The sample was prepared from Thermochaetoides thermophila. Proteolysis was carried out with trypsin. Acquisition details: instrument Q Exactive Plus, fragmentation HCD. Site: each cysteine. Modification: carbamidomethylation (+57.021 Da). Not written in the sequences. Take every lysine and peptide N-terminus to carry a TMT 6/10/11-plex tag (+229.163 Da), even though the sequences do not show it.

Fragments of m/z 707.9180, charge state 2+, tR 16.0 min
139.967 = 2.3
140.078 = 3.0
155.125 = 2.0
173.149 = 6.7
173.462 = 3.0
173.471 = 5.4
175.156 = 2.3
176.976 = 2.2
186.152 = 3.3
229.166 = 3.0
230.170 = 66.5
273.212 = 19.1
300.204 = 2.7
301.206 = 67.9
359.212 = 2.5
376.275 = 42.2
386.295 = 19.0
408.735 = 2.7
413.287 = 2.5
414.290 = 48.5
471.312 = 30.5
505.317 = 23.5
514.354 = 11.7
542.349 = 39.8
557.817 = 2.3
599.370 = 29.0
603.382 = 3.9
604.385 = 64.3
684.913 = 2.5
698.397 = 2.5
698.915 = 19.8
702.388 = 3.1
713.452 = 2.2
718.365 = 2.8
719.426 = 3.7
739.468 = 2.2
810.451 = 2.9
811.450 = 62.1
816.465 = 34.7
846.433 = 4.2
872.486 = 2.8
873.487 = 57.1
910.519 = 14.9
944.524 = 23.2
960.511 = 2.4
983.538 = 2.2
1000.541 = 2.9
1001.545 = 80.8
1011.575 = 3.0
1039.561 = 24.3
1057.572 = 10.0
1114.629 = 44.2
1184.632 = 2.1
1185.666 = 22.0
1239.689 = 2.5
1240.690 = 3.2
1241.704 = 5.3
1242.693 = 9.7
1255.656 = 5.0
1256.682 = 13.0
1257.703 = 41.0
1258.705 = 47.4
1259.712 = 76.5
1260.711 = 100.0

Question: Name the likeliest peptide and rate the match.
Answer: AIGAGPDVEK - very high, 99%

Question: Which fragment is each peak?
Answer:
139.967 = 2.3 unassigned
140.078 = 3.0 unassigned
155.125 = 2.0 unassigned
173.149 = 6.7 unassigned
173.462 = 3.0 unassigned
173.471 = 5.4 unassigned
175.156 = 2.3 unassigned
176.976 = 2.2 unassigned
186.152 = 3.3 unassigned
229.166 = 3.0 unassigned
230.170 = 66.5 intact tag
273.212 = 19.1 a1
300.204 = 2.7 unassigned
301.206 = 67.9 b1
359.212 = 2.5 unassigned
376.275 = 42.2 y1
386.295 = 19.0 a2
408.735 = 2.7 y5++
413.287 = 2.5 unassigned
414.290 = 48.5 b2
471.312 = 30.5 b3
505.317 = 23.5 y2
514.354 = 11.7 a4
542.349 = 39.8 b4
557.817 = 2.3 y9++
599.370 = 29.0 b5
603.382 = 3.9 unassigned
604.385 = 64.3 y3
684.913 = 2.5 unassigned
698.397 = 2.5 unassigned
698.915 = 19.8 precursor-H2O++
702.388 = 3.1 y4-NH3
713.452 = 2.2 unassigned
718.365 = 2.8 unassigned
719.426 = 3.7 unassigned
739.468 = 2.2 unassigned
810.451 = 2.9 unassigned
811.450 = 62.1 b7
816.465 = 34.7 y5
846.433 = 4.2 unassigned
872.486 = 2.8 unassigned
873.487 = 57.1 y6
910.519 = 14.9 b8
944.524 = 23.2 y7
960.511 = 2.4 unassigned
983.538 = 2.2 y8-H2O
1000.541 = 2.9 unassigned
1001.545 = 80.8 y8
1011.575 = 3.0 unassigned
1039.561 = 24.3 b9
1057.572 = 10.0 unassigned
1114.629 = 44.2 y9
1184.632 = 2.1 unassigned
1185.666 = 22.0 unassigned
1239.689 = 2.5 unassigned
1240.690 = 3.2 unassigned
1241.704 = 5.3 unassigned
1242.693 = 9.7 unassigned
1255.656 = 5.0 unassigned
1256.682 = 13.0 unassigned
1257.703 = 41.0 unassigned
1258.705 = 47.4 unassigned
1259.712 = 76.5 unassigned
1260.711 = 100.0 unassigned

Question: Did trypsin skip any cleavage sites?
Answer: No.

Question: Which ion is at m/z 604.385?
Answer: The signal at m/z 604.385 is annotated y3: the last 3 residues (VEK), charge 1+.

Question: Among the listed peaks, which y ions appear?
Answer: y1, y2, y3, y5, y6, y7, y8 and y9.